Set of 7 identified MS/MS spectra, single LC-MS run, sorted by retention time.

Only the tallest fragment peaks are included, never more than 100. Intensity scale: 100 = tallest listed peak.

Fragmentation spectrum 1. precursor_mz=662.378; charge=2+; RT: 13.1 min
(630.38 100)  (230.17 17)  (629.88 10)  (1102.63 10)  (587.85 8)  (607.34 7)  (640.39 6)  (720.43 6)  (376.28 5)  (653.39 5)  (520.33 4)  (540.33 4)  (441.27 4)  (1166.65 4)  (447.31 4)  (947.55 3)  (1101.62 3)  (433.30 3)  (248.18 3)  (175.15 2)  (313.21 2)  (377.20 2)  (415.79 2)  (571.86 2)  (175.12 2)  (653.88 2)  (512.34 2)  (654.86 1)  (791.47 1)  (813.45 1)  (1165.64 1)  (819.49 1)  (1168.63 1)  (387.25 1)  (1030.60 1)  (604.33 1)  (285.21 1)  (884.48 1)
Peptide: (tmt)-M(ox)QVIC(cam)AK(tmt) [high]
Molecular formula: C51[13C]8H104N12[15N]2O15S2 | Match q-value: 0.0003
Assigned peaks: 376.28 y(1), 447.31 y(2), 607.34 y(3), 720.43 y(4), 819.49 y(5), 947.55 y(6), 377.20 b(1), 604.33 b(3), 441.27 b(2)-CH4SO, 540.33 b(3)-CH4SO, 813.45 b(5)-CH4SO, 884.48 b(6)-CH4SO, 630.38 precursor-CH4SO 2+, 230.17 tag ion

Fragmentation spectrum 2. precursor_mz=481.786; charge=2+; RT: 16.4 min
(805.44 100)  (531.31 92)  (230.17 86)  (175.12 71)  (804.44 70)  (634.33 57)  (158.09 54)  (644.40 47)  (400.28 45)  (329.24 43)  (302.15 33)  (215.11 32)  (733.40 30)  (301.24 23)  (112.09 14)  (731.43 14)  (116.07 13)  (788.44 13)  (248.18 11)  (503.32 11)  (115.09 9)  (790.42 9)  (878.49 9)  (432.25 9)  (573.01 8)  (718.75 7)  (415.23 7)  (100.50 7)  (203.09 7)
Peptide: (tmt)-VAMLSGR [very high]
Molecular formula: C38[13C]4H76N11[15N]O11S | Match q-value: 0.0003
Assigned peaks: 175.12 y(1), 432.25 y(4), 634.33 y(6), 329.24 b(1), 400.28 b(2), 531.31 b(3), 644.40 b(4), 731.43 b(5), 788.44 b(6), 158.09 y(1)-NH3, 215.11 y(2)-NH3, 302.15 y(3)-NH3, 415.23 y(4)-NH3, 301.24 a(1), 503.32 a(3), 203.09 AM internal, 112.09 immonium R-NH3, 230.17 tag ion

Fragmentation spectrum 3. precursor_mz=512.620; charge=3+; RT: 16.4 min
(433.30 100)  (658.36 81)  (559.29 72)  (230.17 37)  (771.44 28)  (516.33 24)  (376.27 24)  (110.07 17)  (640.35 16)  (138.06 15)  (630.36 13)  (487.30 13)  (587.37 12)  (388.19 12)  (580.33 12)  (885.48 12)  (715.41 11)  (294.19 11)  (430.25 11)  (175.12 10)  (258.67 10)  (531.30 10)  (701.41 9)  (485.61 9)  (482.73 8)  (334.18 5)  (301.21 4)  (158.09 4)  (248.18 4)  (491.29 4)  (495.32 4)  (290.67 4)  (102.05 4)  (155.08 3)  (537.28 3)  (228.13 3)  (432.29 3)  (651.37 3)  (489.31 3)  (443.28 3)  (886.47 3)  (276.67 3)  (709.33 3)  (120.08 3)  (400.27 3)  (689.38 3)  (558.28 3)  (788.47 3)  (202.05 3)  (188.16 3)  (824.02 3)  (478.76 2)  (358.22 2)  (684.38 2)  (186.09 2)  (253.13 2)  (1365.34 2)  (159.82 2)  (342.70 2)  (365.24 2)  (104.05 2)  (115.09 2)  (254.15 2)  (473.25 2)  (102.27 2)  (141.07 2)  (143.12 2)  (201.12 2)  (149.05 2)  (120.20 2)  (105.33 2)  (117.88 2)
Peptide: (tmt)-AEEVLNAM(ox)GK(tmt) [very high]
Molecular formula: C60[13C]8H116N14[15N]2O21S | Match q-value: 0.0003
Assigned peaks: 376.27 y(1), 433.30 y(2), 580.33 y(3), 290.67 y(3) 2+, 651.37 y(4), 301.21 b(1), 430.25 b(2), 559.29 b(3), 658.36 b(4), 771.44 b(5), 885.48 b(6), 516.33 y(3)-CH4SO, 258.67 y(3)-CH4SO 2+, 587.37 y(4)-CH4SO, 701.41 y(5)-CH4SO, 640.35 b(4)-H2O, 531.30 a(3), 630.36 a(4), 491.29 precursor-CH4SO 3+, 158.09 NA-CO internal, 186.09 NA internal, 228.13 LN internal, 102.05 immonium E, 104.05 immonium M, 230.17 tag ion

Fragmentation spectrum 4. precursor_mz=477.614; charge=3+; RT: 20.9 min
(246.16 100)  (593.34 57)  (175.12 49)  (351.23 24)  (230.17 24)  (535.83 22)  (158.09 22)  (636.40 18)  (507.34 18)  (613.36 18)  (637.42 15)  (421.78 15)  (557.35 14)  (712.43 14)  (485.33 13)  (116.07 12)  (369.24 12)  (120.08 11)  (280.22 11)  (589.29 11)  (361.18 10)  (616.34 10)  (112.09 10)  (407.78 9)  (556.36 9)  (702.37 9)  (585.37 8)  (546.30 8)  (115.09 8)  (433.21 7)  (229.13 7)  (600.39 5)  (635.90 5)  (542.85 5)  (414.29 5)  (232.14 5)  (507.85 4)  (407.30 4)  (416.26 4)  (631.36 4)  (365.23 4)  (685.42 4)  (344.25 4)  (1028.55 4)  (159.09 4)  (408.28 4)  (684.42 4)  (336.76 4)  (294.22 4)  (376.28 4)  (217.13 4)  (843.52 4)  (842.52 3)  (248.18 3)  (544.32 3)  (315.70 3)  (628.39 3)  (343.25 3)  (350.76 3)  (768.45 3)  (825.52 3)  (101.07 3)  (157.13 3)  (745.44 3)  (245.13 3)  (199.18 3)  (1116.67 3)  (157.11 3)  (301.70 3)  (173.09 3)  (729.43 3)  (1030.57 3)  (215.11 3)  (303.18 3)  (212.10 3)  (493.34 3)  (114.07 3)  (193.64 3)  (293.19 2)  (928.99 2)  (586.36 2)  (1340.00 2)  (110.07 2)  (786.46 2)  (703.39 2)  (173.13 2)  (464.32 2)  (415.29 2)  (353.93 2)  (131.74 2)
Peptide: (tmt)-RPFVLLDDAR [very high]
Molecular formula: C62[13C]4H108N17[15N]O17 | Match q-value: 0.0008
Assigned peaks: 175.12 y(1), 246.16 y(2), 361.18 y(3), 589.29 y(5), 702.37 y(6), 193.64 b(1) 2+, 315.70 b(3) 2+, 365.23 b(4) 2+, 421.78 b(5) 2+, 535.83 b(7) 2+, 593.34 b(8) 2+, 157.11 y(1)-H2O, 158.09 y(1)-NH3, 229.13 y(2)-NH3, 1028.55 y(9)-NH3, 613.36 b(3)-NH3, 712.43 b(4)-NH3, 825.52 b(5)-NH3, 217.13 PF-CO internal, 245.13 PF internal, 112.09 immonium R-NH3, 120.08 immonium F, 230.17 tag ion
Another precursor seems to contribute: (tmt)-LAAAQLSGALQR (3+), giving 303.18 y(2), 414.29 b(2), 416.26 y(3), 485.33 b(3), 544.32 y(5), 556.36 b(4), 631.36 y(6), 684.42 b(5)

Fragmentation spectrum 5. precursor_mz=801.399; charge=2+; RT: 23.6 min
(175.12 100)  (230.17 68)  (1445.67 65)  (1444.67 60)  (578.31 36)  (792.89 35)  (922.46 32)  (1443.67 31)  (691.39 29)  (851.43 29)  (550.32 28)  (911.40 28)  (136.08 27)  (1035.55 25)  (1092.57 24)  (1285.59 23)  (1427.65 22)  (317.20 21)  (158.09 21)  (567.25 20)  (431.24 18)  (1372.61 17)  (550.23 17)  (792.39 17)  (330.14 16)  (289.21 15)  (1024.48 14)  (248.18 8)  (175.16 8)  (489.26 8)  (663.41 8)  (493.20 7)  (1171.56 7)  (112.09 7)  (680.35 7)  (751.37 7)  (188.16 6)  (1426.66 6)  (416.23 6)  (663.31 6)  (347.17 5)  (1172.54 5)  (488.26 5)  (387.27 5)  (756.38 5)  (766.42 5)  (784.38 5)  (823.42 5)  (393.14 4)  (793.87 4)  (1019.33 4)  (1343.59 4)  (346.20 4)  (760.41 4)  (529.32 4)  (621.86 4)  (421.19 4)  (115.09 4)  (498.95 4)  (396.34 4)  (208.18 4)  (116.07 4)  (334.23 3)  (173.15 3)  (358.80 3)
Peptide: (tmt)-SNFIC(cam)AIGYGDR [very high]
Molecular formula: C67[13C]4H109N18[15N]O21S | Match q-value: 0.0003
Assigned peaks: 175.12 y(1), 347.17 y(3), 567.25 y(5), 680.35 y(6), 751.37 y(7), 911.40 y(8), 1024.48 y(9), 1171.56 y(10), 1285.59 y(11), 317.20 b(1), 431.24 b(2), 578.31 b(3), 691.39 b(4), 851.43 b(5), 922.46 b(6), 1035.55 b(7), 1092.57 b(8), 158.09 y(1)-NH3, 330.14 y(3)-NH3, 493.20 y(4)-NH3, 550.23 y(5)-NH3, 663.31 y(6)-NH3, 289.21 a(1), 550.32 a(3), 823.42 a(5), 792.39 precursor-H2O 2+, 792.89 precursor-NH3 2+, 393.14 GYGD internal, 421.19 FIC(cam) internal, 112.09 immonium R-NH3, 136.08 immonium Y, 230.17 tag ion

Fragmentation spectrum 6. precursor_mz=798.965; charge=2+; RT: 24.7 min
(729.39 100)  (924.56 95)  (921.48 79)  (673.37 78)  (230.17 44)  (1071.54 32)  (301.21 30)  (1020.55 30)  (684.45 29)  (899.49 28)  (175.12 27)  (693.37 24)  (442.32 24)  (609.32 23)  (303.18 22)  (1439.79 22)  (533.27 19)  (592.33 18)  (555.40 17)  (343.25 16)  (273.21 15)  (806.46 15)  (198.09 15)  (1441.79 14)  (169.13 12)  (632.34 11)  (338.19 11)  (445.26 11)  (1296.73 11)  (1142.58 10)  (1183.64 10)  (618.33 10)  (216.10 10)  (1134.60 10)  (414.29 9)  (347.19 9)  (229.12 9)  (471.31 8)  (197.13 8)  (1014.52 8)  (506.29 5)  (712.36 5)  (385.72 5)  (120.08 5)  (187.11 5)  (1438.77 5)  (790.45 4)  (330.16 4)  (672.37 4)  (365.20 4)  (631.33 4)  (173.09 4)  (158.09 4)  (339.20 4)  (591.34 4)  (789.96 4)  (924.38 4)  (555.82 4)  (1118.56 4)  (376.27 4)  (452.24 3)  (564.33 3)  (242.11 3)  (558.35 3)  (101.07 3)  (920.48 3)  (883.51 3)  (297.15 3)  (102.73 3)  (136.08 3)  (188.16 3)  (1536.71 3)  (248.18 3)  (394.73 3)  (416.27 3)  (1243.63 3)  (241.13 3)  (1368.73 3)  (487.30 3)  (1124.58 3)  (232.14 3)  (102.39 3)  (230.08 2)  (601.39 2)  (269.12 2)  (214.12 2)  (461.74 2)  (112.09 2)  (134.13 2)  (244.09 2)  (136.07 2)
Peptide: (tmt)-ALGSDPLQVAALGR [very high]
Molecular formula: C67[13C]4H122N19[15N]O21 | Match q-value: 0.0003
Assigned peaks: 175.12 y(1), 232.14 y(2), 416.27 y(4), 487.30 y(5), 924.56 y(9), 1183.64 y(12), 592.33 y(12) 2+, 1296.73 y(13), 301.21 b(1), 414.29 b(2), 471.31 b(3), 558.35 b(4), 673.37 b(5), 883.51 b(7), 158.09 y(1)-NH3, 273.21 a(1), 789.96 precursor-H2O 2+, 790.45 precursor-NH3 2+, 339.20 PLQ internal, 101.07 immonium Q, 112.09 immonium R-NH3, 230.17 tag ion

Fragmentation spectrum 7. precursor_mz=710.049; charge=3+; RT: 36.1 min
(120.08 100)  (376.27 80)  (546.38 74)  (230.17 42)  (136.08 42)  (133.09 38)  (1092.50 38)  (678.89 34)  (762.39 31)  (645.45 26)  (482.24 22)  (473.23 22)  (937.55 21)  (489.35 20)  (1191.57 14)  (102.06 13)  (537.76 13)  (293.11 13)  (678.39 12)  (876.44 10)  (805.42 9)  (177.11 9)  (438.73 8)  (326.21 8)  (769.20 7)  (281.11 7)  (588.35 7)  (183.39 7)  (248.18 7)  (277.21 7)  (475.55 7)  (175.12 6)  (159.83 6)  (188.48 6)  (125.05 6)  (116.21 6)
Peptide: (tmt)-FANAENSEVYEVGIK(tmt) [very high]
Molecular formula: C90[13C]8H152N20[15N]2O30 | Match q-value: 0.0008
Assigned peaks: 376.27 y(1), 489.35 y(2), 546.38 y(3), 645.45 y(4), 937.55 y(6), 762.39 b(5), 876.44 b(6), 1092.50 b(8), 1191.57 b(9), 293.11 YE internal, 102.06 immonium E, 120.08 immonium F, 136.08 immonium Y, 230.17 tag ion

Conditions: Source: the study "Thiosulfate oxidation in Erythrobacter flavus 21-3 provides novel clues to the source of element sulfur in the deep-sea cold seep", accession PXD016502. Sampled organism(s): Qipengyuania flava. Enzymatic digestion was performed using trypsin. Setup: Q Exactive Plus, HCD.